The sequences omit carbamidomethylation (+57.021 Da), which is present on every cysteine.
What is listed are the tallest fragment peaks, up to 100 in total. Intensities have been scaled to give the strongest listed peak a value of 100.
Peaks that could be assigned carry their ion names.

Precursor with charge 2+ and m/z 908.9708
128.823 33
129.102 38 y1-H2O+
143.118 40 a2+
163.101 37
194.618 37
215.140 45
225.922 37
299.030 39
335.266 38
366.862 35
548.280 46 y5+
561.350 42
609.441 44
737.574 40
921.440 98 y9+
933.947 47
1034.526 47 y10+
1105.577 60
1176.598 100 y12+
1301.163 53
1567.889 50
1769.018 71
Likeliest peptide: GLNWGIAAISNATWSGAK (fairly high, 90%)
Modifications: none; Calculated mass: 1815.9268 Da; Cleavages seen: 4 of 17; Source protein: Sulfite oxidase, mitochondrial (SUOX, A0A671Y9Y1); Organism: Sparus aurata; Observed mass: 1815.927 Da

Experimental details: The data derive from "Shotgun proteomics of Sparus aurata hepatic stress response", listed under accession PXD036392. Species of origin: Sparus aurata. Experimental condition: material: liver; trial: overcrowding; time: 54 days. Peptides were generated by digestion with trypsin. Spectra were acquired on Q Exactive.